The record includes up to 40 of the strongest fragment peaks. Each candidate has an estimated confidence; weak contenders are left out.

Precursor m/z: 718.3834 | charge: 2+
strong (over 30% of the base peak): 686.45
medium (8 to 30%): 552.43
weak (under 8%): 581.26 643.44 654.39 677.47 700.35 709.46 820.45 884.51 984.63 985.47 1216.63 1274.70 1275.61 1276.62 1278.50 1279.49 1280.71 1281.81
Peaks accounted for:
y2+ +TK[+304.2071]: 552.43
b5+: 884.51
b6+ +T: 985.47
p-H2O++: 709.46
Candidate: [+304.2071]-M[+15.9949]ESTDTK[+304.2071] - high
Mods: a TMTpro tag on the N-terminus, oxidation on M1 and a TMTpro tag on K7
Chemical formula: C47[13C]14H104N10[15N]4O22S
Precursor error: +0.1 ppm
Share of listed intensity explained: 14%
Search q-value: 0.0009
Measured neutral mass: 1434.752 Da
Order taken from the database: M1-D5

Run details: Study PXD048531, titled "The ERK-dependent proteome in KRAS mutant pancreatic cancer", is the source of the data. The sample is from Homo sapiens. Urea lysis, reduction/alkylation, LysC/trypsin digestion, TMTpro 16-plex labelling, high-pH RP fractionation (24 proteome fractions; Fe-NTA then TiO2 phosphoenrichment), nanoLC C18 120 min on Orbitrap Fusion Lumos, SPS-MS3 for proteome, HCD MS2 for phosphoproteome. Experimental condition: material: cultured cells; health: pancreatic ductal adenocarcinoma (KRAS mutant); extract: total peptides (global proteome); multiplexed conditions: SCH772984 1 uM vs vehicle (DMSO), 1 h and 24 h; fraction: 15. Digestion: trypsin. Setup: Orbitrap Fusion Lumos, CID. Fragments were measured at unit resolution, so match them within 0.5 m/z.